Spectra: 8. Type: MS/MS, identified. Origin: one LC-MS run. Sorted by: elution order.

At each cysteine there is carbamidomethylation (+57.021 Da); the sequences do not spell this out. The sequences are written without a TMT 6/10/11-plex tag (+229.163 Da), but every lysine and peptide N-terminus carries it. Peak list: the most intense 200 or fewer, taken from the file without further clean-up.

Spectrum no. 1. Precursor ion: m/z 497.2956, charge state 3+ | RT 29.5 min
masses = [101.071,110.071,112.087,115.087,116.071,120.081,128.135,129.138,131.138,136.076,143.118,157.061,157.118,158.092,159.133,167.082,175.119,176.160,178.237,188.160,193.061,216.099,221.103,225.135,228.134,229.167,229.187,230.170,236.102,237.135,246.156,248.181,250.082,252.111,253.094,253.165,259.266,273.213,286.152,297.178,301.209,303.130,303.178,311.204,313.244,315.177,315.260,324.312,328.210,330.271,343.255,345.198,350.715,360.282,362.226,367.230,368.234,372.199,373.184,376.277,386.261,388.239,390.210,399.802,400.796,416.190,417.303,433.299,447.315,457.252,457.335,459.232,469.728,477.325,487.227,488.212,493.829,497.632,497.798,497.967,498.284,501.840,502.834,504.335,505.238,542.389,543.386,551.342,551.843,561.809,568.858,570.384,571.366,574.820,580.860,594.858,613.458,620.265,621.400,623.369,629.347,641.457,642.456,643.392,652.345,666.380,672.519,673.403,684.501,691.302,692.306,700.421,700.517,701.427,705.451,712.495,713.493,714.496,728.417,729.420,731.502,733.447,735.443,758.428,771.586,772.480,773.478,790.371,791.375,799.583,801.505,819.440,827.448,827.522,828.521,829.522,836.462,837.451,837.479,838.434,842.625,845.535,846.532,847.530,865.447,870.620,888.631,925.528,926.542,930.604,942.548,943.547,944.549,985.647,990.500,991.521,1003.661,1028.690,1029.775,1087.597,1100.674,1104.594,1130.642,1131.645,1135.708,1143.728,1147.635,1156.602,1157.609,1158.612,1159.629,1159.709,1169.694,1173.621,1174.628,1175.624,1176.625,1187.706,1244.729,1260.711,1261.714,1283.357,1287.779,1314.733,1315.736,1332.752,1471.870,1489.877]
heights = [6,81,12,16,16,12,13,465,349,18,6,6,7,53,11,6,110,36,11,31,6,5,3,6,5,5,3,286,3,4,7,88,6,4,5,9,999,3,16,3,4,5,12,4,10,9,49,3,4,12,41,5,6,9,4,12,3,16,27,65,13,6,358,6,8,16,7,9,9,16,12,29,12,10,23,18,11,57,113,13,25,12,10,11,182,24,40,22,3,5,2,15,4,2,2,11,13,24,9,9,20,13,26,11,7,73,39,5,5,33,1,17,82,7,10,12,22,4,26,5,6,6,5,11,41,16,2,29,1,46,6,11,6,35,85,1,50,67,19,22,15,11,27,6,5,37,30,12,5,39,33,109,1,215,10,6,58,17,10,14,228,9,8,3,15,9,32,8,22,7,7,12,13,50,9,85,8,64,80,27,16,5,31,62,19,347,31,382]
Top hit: LKVADN(+0.98)SGAR
Probability: 0.99
Elemental formula: C58[13C]8H114N16[15N]2O20 | Cleavages seen: 9 of 9 | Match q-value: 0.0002
Fragment matches:
| m/z | ion |
|---|---|
| 112.09 | immonium R-NH3 |
| 128.14 | tag reporter |
| 129.14 | tag reporter |
| 131.14 | tag reporter |
| 158.09 | y1-NH3 |
| 175.12 | y1 |
| 216.10 | int(SGA) |
| 230.17 | tag ion |
| 246.16 | y2 |
| 286.15 | y3-NH3 |
| 303.18 | y3 |
| 315.26 | a1 |
| 343.26 | b1 |
| 372.20 | y4-H2O |
| 373.18 | y4-NH3 |
| 390.21 | y4 |
| 487.23 | y5-H2O |
| 488.21 | y5-NH3 |
| 505.24 | y5 |
| 620.27 | y6 |
| 672.52 | a2 |
| 691.30 | y7 |
| 692.31 | y7+i |
| 700.52 | b2 |
| 771.59 | a3 |
| 790.37 | y8 |
| 791.38 | y8+i |
| 799.58 | b3 |
| 842.63 | a4 |
| 870.62 | b4 |
| 985.65 | b5 |
| 1100.67 | b6 |
| 1147.64 | y9 |
| 1159.71 | a7 |
| 1169.69 | b7-H2O |
| 1187.71 | b7 |
| 1244.73 | b8 |
| 1489.88 | p |

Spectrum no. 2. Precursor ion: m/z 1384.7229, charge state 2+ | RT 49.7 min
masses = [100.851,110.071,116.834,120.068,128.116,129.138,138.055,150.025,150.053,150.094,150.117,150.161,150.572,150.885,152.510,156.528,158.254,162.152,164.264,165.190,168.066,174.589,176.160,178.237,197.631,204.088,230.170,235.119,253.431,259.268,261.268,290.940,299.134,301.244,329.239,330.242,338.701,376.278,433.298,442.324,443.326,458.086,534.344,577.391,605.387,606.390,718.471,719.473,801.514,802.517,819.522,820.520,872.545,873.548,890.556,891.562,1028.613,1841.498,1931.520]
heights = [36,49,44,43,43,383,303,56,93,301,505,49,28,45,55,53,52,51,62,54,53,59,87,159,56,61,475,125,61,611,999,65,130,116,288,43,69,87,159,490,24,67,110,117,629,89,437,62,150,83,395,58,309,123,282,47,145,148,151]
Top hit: VLYITAHPHDEATSYSM(+15.99)ATGK as its M+2 isotope
Probability: 0.90
Elemental formula: C117[13C]8H194N28[15N]2O38S | Cleavages seen: 9 of 20 | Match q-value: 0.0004
Fragment matches:
| m/z | ion |
|---|---|
| 110.07 | immonium H |
| 129.14 | tag reporter |
| 230.17 | tag ion |
| 235.12 | int(HP) |
| 301.24 | a1 |
| 329.24 | b1 |
| 330.24 | b1+i |
| 376.28 | y1 |
| 433.30 | y2 |
| 442.32 | b2 |
| 443.33 | b2+i |
| 534.34 | y3 |
| 577.39 | a3 |
| 605.39 | b3 |
| 606.39 | b3+i |
| 718.47 | b4 |
| 719.47 | b4+i |
| 801.51 | b5-H2O |
| 802.52 | b5-H2O+i |
| 819.52 | b5 |
| 820.52 | b5+i |
| 872.55 | b6-H2O |
| 873.55 | b6-H2O+i |
| 890.56 | b6 |
| 891.56 | b6+i |

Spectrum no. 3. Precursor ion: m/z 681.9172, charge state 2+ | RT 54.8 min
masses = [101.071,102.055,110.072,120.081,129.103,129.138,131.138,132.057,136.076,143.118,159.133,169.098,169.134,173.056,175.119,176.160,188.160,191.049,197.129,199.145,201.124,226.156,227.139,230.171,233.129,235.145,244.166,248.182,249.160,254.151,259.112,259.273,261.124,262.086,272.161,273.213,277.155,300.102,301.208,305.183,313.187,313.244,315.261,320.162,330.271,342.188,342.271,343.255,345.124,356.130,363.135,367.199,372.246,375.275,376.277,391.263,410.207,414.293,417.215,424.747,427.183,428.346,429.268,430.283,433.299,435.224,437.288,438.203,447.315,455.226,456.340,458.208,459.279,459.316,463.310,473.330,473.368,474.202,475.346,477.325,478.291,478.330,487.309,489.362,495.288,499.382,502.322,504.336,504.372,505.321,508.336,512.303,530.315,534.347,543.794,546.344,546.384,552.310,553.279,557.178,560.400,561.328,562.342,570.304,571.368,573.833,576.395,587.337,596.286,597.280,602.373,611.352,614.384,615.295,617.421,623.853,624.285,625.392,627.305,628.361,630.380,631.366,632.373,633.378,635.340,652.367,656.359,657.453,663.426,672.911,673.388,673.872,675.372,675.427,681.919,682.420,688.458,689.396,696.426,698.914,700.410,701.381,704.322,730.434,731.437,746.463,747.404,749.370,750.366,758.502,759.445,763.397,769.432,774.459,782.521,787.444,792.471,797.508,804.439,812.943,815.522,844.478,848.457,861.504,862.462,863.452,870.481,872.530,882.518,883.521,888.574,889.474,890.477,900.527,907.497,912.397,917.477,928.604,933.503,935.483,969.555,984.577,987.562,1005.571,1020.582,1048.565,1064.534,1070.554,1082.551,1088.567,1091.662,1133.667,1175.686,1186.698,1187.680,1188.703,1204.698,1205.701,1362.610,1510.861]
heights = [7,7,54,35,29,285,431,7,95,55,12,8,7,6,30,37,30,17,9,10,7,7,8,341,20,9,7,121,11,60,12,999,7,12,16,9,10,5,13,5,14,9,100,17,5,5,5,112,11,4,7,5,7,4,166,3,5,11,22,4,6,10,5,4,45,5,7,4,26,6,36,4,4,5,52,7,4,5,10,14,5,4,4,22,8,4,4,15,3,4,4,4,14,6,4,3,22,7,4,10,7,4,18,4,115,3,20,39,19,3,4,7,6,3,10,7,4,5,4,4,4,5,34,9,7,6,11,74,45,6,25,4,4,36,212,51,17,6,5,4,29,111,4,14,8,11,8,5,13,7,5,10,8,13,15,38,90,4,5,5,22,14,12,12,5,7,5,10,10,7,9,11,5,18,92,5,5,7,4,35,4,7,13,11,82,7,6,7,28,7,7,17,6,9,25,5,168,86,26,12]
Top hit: IIN(+0.98)ESLSK
Probability: 0.99
Elemental formula: C55[13C]8H109N11[15N]2O19 | Cleavages seen: 7 of 7 | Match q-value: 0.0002
Fragment matches:
| m/z | ion |
|---|---|
| 102.06 | immonium E |
| 129.14 | tag reporter |
| 131.14 | tag reporter |
| 230.17 | tag ion |
| 315.26 | a1 |
| 343.26 | b1 |
| 376.28 | y1 |
| 428.35 | a2 |
| 456.34 | b2 |
| 463.31 | y2 |
| 571.37 | b3 |
| 576.40 | y3 |
| 663.43 | y4 |
| 672.91 | p-H2O(2+) |
| 681.92 | p(2+) |
| 682.42 | p(2+)+i |
| 700.41 | b4 |
| 759.45 | a5 |
| 769.43 | b5-H2O |
| 774.46 | y5-H2O |
| 787.44 | b5 |
| 792.47 | y5 |
| 872.53 | a6 |
| 882.52 | b6-H2O |
| 883.52 | b6-H2O+i |
| 900.53 | b6 |
| 907.50 | y6 |
| 969.56 | b7-H2O |
| 987.56 | b7 |
| 1020.58 | y7 |

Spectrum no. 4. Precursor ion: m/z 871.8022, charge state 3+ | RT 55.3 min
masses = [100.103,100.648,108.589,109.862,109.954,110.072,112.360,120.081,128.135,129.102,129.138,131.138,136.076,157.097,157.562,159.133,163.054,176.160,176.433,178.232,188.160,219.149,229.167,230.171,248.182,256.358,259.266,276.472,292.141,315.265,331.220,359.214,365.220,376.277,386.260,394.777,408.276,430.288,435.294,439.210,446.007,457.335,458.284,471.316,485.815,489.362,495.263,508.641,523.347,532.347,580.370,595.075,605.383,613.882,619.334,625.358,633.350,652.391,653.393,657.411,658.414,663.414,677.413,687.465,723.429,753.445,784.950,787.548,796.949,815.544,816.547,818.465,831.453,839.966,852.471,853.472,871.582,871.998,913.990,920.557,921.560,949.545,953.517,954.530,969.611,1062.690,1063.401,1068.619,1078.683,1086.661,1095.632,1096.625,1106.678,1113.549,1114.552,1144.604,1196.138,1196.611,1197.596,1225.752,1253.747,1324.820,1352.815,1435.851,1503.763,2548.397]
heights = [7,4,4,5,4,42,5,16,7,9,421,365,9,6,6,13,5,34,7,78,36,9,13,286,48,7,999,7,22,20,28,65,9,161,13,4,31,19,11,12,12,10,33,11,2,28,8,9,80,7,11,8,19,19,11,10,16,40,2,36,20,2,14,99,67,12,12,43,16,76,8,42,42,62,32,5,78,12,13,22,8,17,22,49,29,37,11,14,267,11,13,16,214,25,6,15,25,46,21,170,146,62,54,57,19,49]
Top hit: EVKPGHFVM(+15.99)CTEAEFK as its M+1 isotope
Probability: 0.99
Elemental formula: C109[13C]12H189N24[15N]3O32S2 | Cleavages seen: 14 of 15 | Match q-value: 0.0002
Fragment matches:
| m/z | ion |
|---|---|
| 110.07 | immonium H |
| 120.08 | immonium F |
| 128.14 | tag reporter |
| 129.14 | tag reporter |
| 131.14 | tag reporter |
| 230.17 | tag ion |
| 292.14 | int(PGH) |
| 331.22 | a1 |
| 359.21 | b1 |
| 376.28 | y1 |
| 408.28 | b3(2+) |
| 430.29 | a2 |
| 439.21 | int(PGHF) |
| 458.28 | b2 |
| 523.35 | y2 |
| 652.39 | y3 |
| 653.39 | y3+i |
| 723.43 | y4 |
| 787.55 | a3 |
| 815.54 | b3 |
| 816.55 | b3+i |
| 852.47 | y5 |
| 853.47 | y5+i |
| 953.52 | y6 |
| 969.61 | b5 |
| 1078.68 | a6 |
| 1106.68 | b6 |
| 1113.55 | y7 |
| 1114.55 | y7+i |
| 1225.75 | a7 |
| 1253.75 | b7 |
| 1324.82 | a8 |
| 1352.82 | b8 |
| 1435.85 | b9-CH4SO |

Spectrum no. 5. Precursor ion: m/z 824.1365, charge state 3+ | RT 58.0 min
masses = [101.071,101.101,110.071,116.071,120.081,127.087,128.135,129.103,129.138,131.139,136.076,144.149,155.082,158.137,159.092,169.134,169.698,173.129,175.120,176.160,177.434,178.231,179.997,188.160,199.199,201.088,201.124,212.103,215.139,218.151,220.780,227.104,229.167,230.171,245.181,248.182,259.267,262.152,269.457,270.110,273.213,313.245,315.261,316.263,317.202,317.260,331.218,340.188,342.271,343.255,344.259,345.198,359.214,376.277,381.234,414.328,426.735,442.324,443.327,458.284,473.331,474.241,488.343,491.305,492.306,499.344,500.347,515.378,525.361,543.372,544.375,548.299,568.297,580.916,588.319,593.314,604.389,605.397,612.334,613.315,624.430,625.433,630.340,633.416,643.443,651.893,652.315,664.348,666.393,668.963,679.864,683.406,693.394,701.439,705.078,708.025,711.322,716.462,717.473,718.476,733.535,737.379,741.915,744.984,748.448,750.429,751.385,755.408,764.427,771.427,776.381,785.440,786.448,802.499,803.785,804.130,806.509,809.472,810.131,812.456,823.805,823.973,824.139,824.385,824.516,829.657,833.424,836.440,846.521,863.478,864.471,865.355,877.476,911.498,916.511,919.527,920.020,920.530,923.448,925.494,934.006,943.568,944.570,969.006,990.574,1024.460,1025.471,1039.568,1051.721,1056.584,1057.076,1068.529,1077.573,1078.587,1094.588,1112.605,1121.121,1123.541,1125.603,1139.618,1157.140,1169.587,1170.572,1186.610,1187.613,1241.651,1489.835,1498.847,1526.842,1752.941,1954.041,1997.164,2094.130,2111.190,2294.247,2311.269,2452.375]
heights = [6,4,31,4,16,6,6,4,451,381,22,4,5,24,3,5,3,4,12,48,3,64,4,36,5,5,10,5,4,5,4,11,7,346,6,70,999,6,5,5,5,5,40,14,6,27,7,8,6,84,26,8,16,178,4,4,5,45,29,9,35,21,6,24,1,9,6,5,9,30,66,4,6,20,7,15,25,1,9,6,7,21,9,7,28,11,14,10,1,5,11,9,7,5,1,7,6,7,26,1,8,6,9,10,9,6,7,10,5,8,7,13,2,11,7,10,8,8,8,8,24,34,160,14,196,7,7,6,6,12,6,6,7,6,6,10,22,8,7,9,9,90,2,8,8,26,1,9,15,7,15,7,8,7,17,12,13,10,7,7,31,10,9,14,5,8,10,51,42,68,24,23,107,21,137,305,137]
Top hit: EDRYFQTKPELLDK as its M+1 isotope
Probability: 0.99
Elemental formula: C104[13C]12H184N23[15N]3O32 | Cleavages seen: 11 of 13 | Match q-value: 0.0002
Fragment matches:
| m/z | ion |
|---|---|
| 101.07 | immonium Q |
| 120.08 | immonium F |
| 128.14 | tag reporter |
| 129.14 | tag reporter |
| 131.14 | tag reporter |
| 136.08 | immonium Y |
| 230.17 | tag ion |
| 331.22 | a1 |
| 359.21 | b1 |
| 376.28 | y1 |
| 474.24 | b2 |
| 491.31 | y2 |
| 492.31 | y2+i |
| 604.39 | y3 |
| 605.40 | y3+i |
| 612.33 | b3-H2O |
| 613.32 | b3-NH3 |
| 630.34 | b3 |
| 701.44 | y8(2+) |
| 717.47 | y4 |
| 718.48 | y4+i |
| 755.41 | b8-NH3(2+) |
| 776.38 | b4-NH3 |
| 812.46 | b9(2+) |
| 823.81 | p(3+) |
| 824.14 | p(3+)+i |
| 846.52 | y5 |
| 923.45 | b5-NH3 |
| 943.57 | y6 |
| 944.57 | y6+i |
| 1068.53 | b6 |
| 1169.59 | b7 |
| 1498.85 | a8 |
| 1526.84 | b8 |
| 1752.94 | b10 |
| 2094.13 | b13 |
| 2111.19 | y13 |

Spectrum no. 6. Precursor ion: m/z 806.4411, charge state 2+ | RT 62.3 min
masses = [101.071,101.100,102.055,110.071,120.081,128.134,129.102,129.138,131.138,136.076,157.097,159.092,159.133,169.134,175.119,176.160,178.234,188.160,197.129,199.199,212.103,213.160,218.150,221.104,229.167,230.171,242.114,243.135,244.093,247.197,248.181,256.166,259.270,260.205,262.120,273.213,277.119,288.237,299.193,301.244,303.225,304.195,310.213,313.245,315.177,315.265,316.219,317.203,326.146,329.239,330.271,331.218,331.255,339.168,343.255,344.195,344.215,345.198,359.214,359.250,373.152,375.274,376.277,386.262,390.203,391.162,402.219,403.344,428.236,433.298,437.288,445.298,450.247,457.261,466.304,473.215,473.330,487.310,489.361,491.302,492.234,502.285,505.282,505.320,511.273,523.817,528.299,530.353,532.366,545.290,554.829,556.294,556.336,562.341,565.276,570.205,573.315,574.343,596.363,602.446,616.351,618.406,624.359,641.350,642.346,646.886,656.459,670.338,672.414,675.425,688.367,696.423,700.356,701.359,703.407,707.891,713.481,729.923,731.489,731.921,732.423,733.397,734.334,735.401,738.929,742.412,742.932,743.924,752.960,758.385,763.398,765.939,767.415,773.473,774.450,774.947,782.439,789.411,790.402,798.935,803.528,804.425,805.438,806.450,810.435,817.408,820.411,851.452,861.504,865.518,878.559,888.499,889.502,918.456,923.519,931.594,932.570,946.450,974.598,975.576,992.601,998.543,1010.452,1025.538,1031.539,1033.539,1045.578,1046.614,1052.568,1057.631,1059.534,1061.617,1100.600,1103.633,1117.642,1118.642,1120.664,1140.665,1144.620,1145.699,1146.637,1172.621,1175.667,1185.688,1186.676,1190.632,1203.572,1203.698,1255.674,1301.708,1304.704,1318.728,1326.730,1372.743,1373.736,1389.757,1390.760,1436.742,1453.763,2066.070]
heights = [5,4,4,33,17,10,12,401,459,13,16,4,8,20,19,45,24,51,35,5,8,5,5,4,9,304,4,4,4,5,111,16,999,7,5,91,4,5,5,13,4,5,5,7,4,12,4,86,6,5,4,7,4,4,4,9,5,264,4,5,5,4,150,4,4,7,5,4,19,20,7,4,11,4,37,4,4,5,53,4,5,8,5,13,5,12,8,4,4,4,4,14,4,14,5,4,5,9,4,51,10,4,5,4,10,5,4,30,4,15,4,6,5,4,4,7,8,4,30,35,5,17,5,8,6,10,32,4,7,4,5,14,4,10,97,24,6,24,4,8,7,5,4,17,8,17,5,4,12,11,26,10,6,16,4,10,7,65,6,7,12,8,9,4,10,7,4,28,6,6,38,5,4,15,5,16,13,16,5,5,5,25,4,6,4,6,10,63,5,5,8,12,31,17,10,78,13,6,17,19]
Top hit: N(+0.98)M(+15.99)QNFELLK
Probability: 0.99
Elemental formula: C66[13C]8H120N14[15N]2O21S | Cleavages seen: 8 of 8 | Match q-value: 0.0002
Fragment matches:
| m/z | ion |
|---|---|
| 101.07 | immonium Q |
| 102.06 | immonium E |
| 120.08 | immonium F |
| 128.13 | tag reporter |
| 129.14 | tag reporter |
| 131.14 | tag reporter |
| 230.17 | tag ion |
| 317.20 | a1 |
| 345.20 | b1 |
| 359.25 | y1-NH3 |
| 373.15 | int(NFE-H2O) |
| 376.28 | y1 |
| 390.20 | int(FEL) |
| 391.16 | int(NFE) |
| 428.24 | b2-CH4SO |
| 489.36 | y2 |
| 492.23 | b2 |
| 556.29 | b3-CH4SO |
| 602.45 | y3 |
| 670.34 | b4-CH4SO |
| 713.48 | y4-H2O |
| 731.49 | y4 |
| 734.33 | b4 |
| 774.45 | p-CH4SO(2+) |
| 774.95 | p-CH4SO(2+)+i |
| 806.45 | p(2+) |
| 817.41 | b5-CH4SO |
| 878.56 | y5 |
| 946.45 | b6-CH4SO |
| 974.60 | y6-H2O |
| 975.58 | y6-NH3 |
| 992.60 | y6 |
| 1010.45 | b6 |
| 1059.53 | b7-CH4SO |
| 1103.63 | y7-NH3 |
| 1120.66 | y7 |
| 1172.62 | b8-CH4SO |
| 1203.70 | y8-CH4SO |

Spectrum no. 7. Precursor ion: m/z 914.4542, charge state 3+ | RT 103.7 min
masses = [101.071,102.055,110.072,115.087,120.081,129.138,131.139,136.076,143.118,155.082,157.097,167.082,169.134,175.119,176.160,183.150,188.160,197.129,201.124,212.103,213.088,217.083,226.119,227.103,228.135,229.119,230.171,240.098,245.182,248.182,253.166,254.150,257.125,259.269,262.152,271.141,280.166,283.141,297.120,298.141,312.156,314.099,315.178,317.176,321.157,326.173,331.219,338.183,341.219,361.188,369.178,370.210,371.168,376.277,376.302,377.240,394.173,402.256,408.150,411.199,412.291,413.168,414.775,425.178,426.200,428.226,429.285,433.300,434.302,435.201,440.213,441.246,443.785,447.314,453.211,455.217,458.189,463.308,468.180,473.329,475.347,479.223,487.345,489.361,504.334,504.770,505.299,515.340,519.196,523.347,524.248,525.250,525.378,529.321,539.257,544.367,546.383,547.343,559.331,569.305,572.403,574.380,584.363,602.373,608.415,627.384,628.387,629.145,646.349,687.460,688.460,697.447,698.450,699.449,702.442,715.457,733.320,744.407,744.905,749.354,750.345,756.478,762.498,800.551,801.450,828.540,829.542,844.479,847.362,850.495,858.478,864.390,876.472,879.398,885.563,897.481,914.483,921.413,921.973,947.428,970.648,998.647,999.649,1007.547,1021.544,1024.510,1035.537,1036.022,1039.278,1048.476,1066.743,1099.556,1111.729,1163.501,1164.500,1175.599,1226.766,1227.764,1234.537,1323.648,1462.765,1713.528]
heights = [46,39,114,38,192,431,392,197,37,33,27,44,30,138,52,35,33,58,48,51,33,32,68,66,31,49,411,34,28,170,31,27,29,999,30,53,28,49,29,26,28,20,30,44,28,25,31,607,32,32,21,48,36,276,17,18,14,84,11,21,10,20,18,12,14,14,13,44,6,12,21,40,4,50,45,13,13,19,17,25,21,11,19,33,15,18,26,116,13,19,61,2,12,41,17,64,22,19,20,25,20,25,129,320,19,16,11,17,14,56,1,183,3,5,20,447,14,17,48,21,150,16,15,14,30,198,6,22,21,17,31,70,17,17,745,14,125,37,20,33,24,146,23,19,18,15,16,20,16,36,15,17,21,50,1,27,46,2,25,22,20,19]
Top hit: TAISLLGLLDSEADTM(+15.99)NPEAN(+0.98)YR as its M+1 isotope
Probability: 0.85
Not ruled out: other (0.15)
Elemental formula: C114[13C]4H191N28[15N]O43S | Cleavages seen: 16 of 22
Fragment matches:
| m/z | ion |
|---|---|
| 102.06 | immonium E |
| 129.14 | tag reporter |
| 131.14 | tag reporter |
| 136.08 | immonium Y |
| 175.12 | y1 |
| 201.12 | int(IS) |
| 212.10 | int(NP) |
| 217.08 | int(SE) |
| 227.10 | int(PE) |
| 229.12 | int(LD) |
| 230.17 | tag ion |
| 298.14 | int(PEA) |
| 321.16 | y2-NH3 |
| 331.22 | b1 |
| 338.18 | y2 |
| 402.26 | b2 |
| 413.17 | int(PEAN(+0.98)) |
| 435.20 | y3-H2O |
| 453.21 | y3 |
| 487.35 | a3 |
| 515.34 | b3 |
| 524.25 | y4 |
| 525.25 | y4+i |
| 574.38 | a4 |
| 584.36 | b4-H2O |
| 602.37 | b4 |
| 687.46 | a5 |
| 688.46 | a5+i |
| 697.45 | b5-H2O |
| 698.45 | b5-H2O+i |
| 715.46 | b5 |
| 733.32 | y6-NH3 |
| 750.35 | y6 |
| 800.55 | a6 |
| 828.54 | b6 |
| 829.54 | b6+i |
| 847.36 | y7-NH3 |
| 864.39 | y7 |
| 885.56 | b7 |
| 947.43 | y8-CH4SO |
| 970.65 | a8 |
| 998.65 | b8 |
| 999.65 | b8+i |
| 1048.48 | y9-CH4SO |
| 1111.73 | b9 |
| 1163.50 | y10-CH4SO |
| 1164.50 | y10-CH4SO+i |
| 1226.77 | b10 |
| 1227.76 | b10+i |
| 1234.54 | y11-CH4SO |

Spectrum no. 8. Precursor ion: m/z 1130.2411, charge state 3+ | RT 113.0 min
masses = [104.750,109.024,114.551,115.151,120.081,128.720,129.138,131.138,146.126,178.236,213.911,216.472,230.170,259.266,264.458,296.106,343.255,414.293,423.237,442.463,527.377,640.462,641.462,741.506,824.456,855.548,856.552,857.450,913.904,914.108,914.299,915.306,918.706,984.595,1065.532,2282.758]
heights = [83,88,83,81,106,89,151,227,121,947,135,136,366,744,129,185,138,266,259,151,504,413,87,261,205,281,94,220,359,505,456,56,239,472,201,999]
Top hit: LALITNELGQEVLCYEM(+15.99)LGTIENDTFR as its M+1 isotope
Probability: 0.85
Not ruled out: other (0.15)
Elemental formula: C145[13C]4H240N35[15N]O49S2 | Cleavages seen: 8 of 26 | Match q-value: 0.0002
Fragment matches:
| m/z | ion |
|---|---|
| 120.08 | immonium F |
| 129.14 | tag reporter |
| 131.14 | tag reporter |
| 230.17 | tag ion |
| 343.26 | b1 |
| 414.29 | b2 |
| 423.24 | y3 |
| 527.38 | b3 |
| 640.46 | b4 |
| 641.46 | b4+i |
| 741.51 | b5 |
| 855.55 | b6 |
| 856.55 | b6+i |
| 984.60 | b7 |

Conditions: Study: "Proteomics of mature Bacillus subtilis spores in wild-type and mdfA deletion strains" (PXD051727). Sample organism: Bacillus subtilis PY79. Digestion protease: trypsin. MS used: Orbitrap Fusion.